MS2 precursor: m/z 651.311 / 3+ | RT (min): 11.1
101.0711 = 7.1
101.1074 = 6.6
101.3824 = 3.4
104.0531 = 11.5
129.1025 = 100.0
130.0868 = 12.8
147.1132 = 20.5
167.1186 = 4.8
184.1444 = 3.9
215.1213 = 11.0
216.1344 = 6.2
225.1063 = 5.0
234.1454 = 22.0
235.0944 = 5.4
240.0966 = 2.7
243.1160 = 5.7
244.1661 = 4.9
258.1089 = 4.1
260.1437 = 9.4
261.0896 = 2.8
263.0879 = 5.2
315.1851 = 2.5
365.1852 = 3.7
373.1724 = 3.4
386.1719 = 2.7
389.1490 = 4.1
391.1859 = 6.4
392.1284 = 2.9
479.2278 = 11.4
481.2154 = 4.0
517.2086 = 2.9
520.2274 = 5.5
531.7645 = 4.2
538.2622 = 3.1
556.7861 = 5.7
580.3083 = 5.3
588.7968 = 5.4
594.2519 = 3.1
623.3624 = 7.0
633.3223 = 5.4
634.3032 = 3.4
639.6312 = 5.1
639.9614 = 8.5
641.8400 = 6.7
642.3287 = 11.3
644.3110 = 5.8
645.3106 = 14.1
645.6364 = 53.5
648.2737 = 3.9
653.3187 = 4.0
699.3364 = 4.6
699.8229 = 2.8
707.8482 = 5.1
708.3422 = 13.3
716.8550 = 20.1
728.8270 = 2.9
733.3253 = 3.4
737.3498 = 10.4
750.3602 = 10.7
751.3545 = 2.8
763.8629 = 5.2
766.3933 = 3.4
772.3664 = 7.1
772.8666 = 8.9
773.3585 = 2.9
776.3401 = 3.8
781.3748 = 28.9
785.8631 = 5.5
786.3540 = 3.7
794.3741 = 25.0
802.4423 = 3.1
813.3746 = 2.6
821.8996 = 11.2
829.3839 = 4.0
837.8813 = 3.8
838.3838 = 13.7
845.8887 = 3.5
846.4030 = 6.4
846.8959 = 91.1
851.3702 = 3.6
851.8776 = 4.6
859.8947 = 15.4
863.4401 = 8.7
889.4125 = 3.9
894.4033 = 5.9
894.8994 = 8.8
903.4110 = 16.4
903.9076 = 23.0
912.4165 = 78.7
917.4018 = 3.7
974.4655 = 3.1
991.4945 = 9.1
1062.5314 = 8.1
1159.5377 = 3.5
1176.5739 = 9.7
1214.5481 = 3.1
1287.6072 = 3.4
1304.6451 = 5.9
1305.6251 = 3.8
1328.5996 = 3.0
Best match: KMMEQQNAQIRDNMSK, 99%
PTMs: none
Formula: C77H134N26O27S3
Backbone bonds with an ion: 15 of 15
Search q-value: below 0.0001
Protein match: Iron-sulfur cluster carrier protein (MMP0704, Q6LZC5)
Precursor neutral mass: 1950.911 Da
Fragment matches: 101.0711 imm(Q), 101.1074 a1, 104.0531 imm(M), 129.1025 y1-H2O, 130.0868 y1-NH3, 147.1132 y1, 216.1344 y2-H2O, 234.1454 y2, 235.0944 internal MM-CO, 240.0966 internal EQ-H2O, 243.1160 b2-NH3, 258.1089 internal EQ, 260.1437 b2, 261.0896 internal ME, 263.0879 internal MM, 365.1852 y3, 373.1724 b3-H2O, 389.1490 internal MEQ, 391.1859 b3, 479.2278 y4, 481.2154 b8^2, 517.2086 internal MEQQ, 520.2274 b4, 531.7645 y9^2, 588.7968 y10^2, 594.2519 y5, 644.3110 y11-NH3^2, 645.3106 parent-H2O^3, 645.6364 parent-NH3^3, 707.8482 y12-H2O^2, 708.3422 y12-NH3^2, 716.8550 y12^2, 728.8270 b12-NH3^2, 733.3253 y6-NH3, 737.3498 b12^2, 750.3602 y6, 772.3664 y13-H2O^2, 772.8666 y13-NH3^2, 776.3401 b6, 781.3748 y13^2, 785.8631 b13-NH3^2, 794.3741 b13^2, 837.8813 y14-H2O^2, 838.3838 y14-NH3^2, 846.4030 y7-NH3, 846.8959 y14^2, 851.3702 b14-NH3^2, 851.8776 b14-NH3^2 iso1, 859.8947 b14^2, 863.4401 y7, 894.4033 b15-H2O^2, 894.8994 b15-NH3^2, 903.4110 b15^2, 903.9076 y15-NH3^2, 912.4165 y15^2, 974.4655 y8-NH3, 991.4945 y8, 1062.5314 y9, 1159.5377 y10-NH3, 1176.5739 y10, 1287.6072 y11-NH3, 1304.6451 y11

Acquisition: The study's record names Nitratidesulfovibrio vulgaris str. Hildenborough and Methanococcus maripaludis S2. The proteins were cleaved with trypsin. The fragmentation method was HCD, and the measurements were made on Orbitrap Exploris 480.